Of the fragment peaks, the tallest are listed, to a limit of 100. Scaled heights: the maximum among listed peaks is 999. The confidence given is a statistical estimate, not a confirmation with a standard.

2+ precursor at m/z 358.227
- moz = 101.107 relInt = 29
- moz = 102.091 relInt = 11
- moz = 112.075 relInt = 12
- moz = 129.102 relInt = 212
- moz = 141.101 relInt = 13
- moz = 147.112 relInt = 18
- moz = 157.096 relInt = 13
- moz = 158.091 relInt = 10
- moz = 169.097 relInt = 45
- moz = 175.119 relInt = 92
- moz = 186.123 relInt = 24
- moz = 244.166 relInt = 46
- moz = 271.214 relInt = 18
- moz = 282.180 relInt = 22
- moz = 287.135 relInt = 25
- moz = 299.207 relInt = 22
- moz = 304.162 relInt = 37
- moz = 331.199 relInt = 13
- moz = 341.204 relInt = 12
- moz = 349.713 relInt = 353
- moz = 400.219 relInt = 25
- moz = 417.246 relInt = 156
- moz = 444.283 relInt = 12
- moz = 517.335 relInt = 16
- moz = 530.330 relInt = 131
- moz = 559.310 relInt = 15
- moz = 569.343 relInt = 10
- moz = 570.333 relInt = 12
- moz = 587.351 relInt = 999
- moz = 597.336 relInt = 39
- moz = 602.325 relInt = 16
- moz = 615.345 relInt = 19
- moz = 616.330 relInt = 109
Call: KGVVGQK [more likely than not]
Peak identities: 101.11 (a1), 129.10 (y1-18), 147.11 (y1), 157.10 (int GV), 169.10 (b2-17), 186.12 (b2), 349.71 (precursor-17^2), 530.33 (y5), 569.34 (b6), 587.35 (y6)

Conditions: This sample is of Mus musculus origin. Experimental condition: material: visceral (epididymal) adipose tissue explant secretome; treatment: exercise training; health: obese; medium: EX-CELL 325 PF CHO serum-free medium. Digestion of the proteins employed trypsin.